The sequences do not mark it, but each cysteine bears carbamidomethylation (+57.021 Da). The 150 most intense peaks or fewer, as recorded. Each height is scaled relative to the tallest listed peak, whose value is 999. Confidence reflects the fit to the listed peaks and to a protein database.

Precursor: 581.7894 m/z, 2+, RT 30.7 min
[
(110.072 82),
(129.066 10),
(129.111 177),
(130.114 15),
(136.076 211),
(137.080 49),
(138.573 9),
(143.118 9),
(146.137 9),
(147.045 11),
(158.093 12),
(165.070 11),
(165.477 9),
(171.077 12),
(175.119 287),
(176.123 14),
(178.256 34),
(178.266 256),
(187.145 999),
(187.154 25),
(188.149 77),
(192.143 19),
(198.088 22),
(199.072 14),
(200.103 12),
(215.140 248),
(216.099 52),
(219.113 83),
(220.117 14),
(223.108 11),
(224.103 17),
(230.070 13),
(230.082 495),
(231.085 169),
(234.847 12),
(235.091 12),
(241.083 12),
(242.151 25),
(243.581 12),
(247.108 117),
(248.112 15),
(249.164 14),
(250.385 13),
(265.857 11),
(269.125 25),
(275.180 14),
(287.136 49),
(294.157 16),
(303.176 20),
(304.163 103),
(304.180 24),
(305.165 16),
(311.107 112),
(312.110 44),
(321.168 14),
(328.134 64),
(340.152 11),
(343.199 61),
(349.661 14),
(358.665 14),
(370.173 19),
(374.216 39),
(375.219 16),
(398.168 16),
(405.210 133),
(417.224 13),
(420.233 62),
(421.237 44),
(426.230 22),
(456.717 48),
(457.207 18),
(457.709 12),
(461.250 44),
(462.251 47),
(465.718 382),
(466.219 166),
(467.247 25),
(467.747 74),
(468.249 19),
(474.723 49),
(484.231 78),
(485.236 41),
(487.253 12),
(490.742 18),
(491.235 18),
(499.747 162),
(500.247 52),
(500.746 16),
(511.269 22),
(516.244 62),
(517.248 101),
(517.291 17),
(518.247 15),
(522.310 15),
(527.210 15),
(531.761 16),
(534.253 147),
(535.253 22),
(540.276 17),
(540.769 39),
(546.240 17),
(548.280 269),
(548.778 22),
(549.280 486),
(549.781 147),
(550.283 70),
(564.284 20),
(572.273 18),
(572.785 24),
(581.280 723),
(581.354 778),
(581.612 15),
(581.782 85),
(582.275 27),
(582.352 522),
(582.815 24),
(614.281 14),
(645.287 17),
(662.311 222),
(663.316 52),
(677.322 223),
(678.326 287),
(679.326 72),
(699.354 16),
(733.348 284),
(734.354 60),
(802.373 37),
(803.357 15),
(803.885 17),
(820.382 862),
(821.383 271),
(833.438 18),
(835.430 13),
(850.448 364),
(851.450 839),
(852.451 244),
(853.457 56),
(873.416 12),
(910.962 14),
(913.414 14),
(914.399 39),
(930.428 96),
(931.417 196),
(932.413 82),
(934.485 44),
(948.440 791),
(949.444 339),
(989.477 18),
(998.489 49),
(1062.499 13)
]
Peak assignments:
y1 +R: 175.119
y2 +E: 304.163
y3 +T: 405.210
y4 +E: 534.253
y5 +Q: 662.311
y6 +A: 733.348
y7 +S: 820.382
y8 +Q: 948.440
y8++: 474.723
b2 +TL: 215.140
b3 +Q: 343.199
y1-NH3: 158.093
y2-NH3: 287.136
y4-H2O: 516.244
y5-NH3: 645.287
y6-NH3++: 358.665
y7-H2O: 802.373
y7-NH3: 803.357
y8-H2O: 930.428
y8-NH3: 931.417
y8-H2O++: 465.718
a2: 187.145
precursor-H2O++: 572.785
internal QS-H2O: 198.088
internal AQ: 200.103
internal QS: 216.099
internal LQ: 242.151
y1 isotope: 176.123
a2 isotope: 188.149
y2 isotope: 305.165
y8-H2O++ isotope: 466.219
y4 isotope: 535.253
y5 isotope: 663.316
y6 isotope: 734.354
y7 isotope: 821.383
y8-NH3 isotope: 932.413
y8 isotope: 949.444
Ranking:
1. TLQSAQETER	99%
PTMs: none
Elemental formula: C46H79N15O20
Matched intensity: 41%
Bonds covered: 8 of 9
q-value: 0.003
Source protein: Hypothetical conserved protein (RHE_CH04113, Q2K2T0)
Protein positions: 186-195
Protein's organism: Rhizobium etli
Neutral mass: 1161.564 Da
Specificity: one end was not made by the enzyme
Order not shown by the fragments: T1-L2

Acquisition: This one is from Rhizobium etli CFN 42. Comparative proteomics of Rhizobium etli CFN42 grown free-living for 6 h in ammonium-succinate minimal medium versus bacteroids isolated from Phaseolus vulgaris nodules at 18 days post-inoculation. Protein profiles were used to identify condition-specific isoenzymes and to infer transcriptional regulatory networks for each state. Sample details: strain: CFN42; material: free-living cells; setting: free-living culture; time: 6 h growth; medium: minimal medium with ammonium chloride and succinate. The proteins underwent trypsin digestion. Fragmentation was carried out by HCD, with LTQ as the instrument.